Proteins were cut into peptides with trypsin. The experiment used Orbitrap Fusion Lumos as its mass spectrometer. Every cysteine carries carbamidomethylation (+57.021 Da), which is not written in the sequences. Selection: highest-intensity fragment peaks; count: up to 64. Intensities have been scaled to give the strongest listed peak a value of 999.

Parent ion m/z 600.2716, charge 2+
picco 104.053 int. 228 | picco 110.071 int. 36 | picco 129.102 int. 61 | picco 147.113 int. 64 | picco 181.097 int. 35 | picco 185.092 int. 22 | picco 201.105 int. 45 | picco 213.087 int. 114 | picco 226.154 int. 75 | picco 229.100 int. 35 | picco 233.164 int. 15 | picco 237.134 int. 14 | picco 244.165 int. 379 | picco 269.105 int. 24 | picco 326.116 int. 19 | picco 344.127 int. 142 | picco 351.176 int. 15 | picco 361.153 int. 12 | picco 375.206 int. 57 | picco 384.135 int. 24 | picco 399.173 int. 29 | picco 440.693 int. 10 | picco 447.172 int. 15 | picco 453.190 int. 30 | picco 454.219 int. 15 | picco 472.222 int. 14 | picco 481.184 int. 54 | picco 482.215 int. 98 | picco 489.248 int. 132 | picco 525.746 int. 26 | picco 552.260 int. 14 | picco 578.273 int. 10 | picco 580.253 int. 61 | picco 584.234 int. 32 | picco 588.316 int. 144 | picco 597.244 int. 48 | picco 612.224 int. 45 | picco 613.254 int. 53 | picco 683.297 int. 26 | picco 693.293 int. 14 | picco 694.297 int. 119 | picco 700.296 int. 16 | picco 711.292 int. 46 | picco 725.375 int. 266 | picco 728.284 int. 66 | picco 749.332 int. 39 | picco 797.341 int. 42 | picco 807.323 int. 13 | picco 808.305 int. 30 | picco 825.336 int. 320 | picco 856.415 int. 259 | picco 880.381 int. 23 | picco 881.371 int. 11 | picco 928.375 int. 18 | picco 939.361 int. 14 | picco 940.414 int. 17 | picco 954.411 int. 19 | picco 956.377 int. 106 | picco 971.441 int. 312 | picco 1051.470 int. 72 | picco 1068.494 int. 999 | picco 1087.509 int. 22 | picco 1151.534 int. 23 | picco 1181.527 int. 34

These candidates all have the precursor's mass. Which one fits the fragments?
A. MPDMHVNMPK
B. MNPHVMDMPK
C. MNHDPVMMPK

A: MPDMHVNMPK. Tally of matched b and y ions: 15 for A, 6 for B and 7 for C.

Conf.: almost certain, 99%
Ions assigned:
ion	m/z
y(1)	147.113
y(2)	244.165
y(3)	375.206
y(4)	489.248
y(5)	588.316
y(6)	725.375
y(7)	856.415
y(8)	971.441
y(9)	1068.494
b(2)	229.100
b(3)	344.127
b(5)	612.224
b(6)	711.292
b(7)	825.336
b(8)	956.377
y(1)-H2O	129.102
y(2)-H2O	226.154
y(4)-NH3	472.222
y(8)-NH3	954.411
y(9)-NH3	1051.470
y(9)-H2O²⁺	525.746
b(3)-H2O	326.116
b(7)-H2O	807.323
b(7)-NH3	808.305
a(2)	201.105
a(5)	584.234
a(6)	683.297
a(7)	797.341
PD-CO internal	185.092
PD internal	213.087
HV internal	237.134
MH internal	269.105
HVN internal	351.176
DMH internal	384.135
PDMH internal	481.184
MHVN internal	482.215
PDMHV internal	580.253
PDMHVN internal	694.297
immonium M	104.053
immonium H	110.071